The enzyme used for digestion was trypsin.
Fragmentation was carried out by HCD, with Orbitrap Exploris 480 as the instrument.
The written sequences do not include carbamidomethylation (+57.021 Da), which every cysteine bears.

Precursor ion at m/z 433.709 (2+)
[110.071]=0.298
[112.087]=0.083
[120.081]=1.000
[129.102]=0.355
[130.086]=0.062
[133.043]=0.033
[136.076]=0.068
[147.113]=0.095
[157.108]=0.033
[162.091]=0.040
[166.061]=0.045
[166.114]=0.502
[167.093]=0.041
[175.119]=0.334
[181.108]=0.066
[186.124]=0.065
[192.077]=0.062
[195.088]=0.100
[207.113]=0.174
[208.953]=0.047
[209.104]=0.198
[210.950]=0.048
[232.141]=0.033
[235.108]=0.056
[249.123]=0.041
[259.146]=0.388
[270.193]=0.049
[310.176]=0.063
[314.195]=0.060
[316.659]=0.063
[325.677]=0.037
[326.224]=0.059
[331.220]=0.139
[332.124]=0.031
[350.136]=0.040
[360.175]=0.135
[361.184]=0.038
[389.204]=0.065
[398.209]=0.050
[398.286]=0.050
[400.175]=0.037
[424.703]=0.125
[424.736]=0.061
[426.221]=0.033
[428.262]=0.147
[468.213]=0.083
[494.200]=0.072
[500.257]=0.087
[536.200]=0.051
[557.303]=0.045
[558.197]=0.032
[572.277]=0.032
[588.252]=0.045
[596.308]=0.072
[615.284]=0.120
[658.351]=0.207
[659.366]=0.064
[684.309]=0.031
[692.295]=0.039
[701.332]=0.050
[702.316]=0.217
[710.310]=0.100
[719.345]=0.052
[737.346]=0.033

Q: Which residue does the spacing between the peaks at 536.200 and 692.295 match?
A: The gap comes to 156.095. The residue that fits is arginine (R), residue mass 156.101.

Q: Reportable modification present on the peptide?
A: No, nothing to report.

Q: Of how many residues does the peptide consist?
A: The peptide has 7 residues.

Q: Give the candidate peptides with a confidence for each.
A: FSDADRR (confident, 99%)

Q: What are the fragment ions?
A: imm R-17 (112.087) | imm F (120.081) | y1-18 (157.108) | y1 (175.119) | a2 (207.113) | b2 (235.108) | y4^2 (259.146) | y2-17 (314.195) | y5^2 (316.659) | y2 (331.220) | b3-18 (332.124) | b3 (350.136) | y6^2 (360.175) | precursor-18^2 (424.703) | y4-17 (500.257) | b5 (536.200) | y5-17 (615.284) | b6 (692.295) | y6-18 (701.332) | y6-17 (702.316) | y6 (719.345)